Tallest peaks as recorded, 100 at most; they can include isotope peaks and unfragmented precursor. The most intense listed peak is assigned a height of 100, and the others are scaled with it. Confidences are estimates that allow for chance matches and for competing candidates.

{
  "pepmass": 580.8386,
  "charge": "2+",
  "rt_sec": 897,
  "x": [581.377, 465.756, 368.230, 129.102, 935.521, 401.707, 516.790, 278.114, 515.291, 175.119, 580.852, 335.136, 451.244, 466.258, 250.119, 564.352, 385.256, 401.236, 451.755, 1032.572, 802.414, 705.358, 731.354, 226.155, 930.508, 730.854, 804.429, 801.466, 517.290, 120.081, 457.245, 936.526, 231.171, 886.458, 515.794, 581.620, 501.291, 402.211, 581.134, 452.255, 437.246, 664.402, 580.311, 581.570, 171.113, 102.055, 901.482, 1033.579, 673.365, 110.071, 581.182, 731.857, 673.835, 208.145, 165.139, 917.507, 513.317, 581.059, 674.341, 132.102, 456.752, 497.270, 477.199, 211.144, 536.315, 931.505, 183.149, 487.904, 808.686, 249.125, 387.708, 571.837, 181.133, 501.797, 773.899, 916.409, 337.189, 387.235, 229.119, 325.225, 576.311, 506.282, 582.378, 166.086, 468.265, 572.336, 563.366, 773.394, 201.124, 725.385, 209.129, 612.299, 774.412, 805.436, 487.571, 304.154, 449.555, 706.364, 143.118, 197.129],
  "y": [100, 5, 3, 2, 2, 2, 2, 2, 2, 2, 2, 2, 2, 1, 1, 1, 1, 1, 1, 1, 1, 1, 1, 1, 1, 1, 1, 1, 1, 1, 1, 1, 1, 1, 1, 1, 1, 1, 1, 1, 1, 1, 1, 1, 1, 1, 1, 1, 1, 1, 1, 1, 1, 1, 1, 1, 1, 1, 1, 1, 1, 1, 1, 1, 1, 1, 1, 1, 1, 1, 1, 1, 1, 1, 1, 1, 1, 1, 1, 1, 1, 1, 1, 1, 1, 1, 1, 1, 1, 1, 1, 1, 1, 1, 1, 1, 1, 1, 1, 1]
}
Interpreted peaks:
ion	m/z
immonium E	102.055
immonium H	110.071
y1	132.102
b2-H2O	208.145
b2-NH3	209.129
b2	226.155
y2	231.171
b7^2	401.236
b8-H2O^2	456.752
b8-NH3^2	457.245
b8^2	465.756
b8^2 M+1	466.258
y8^2	468.265
y4	497.270
b9-H2O^2	506.282
b9^2	515.291
b9^2 M+1	515.794
y9^2	516.790
y9^2 M+1	517.290
prec-H2O^2	571.837
prec-H2O^2 M+1	572.336
int. PIIDH	576.311
y5	612.299
b6	664.402
int. PPIIDH	673.365
int. PIIDHE	705.358
int. PIIDHE M+1	706.364
y6	725.385
b7	801.466
y8-H2O	917.507
b8	930.508
b8 M+1	931.505
y8	935.521
y8 M+1	936.526
y9	1032.572
y9 M+1	1033.579
Shortlist:
1. KPPIIDHEVI | 0.99
Modified residues: none; Cleavages seen: 8 of 9; Order not shown by the fragments: P3-I4

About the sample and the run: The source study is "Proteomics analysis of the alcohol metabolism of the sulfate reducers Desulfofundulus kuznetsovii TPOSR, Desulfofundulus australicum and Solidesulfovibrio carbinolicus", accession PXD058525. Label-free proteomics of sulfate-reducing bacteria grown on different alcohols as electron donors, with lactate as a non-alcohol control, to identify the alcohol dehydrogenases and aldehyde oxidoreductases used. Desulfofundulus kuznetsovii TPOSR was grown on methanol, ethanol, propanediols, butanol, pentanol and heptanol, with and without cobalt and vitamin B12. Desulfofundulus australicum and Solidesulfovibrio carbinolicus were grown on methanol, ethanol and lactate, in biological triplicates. The sample: organism: Desulfofundulus kuznetsovii; strain: TPOSR; material: cells; genotype: wild type; treatment: electron donor: lactate (control); dose: 20 mM; time: mid-exponential phase; setting: 55 °C. The protease used was trypsin. Spectra were acquired by HCD fragmentation; the instrument was Orbitrap Exploris 480.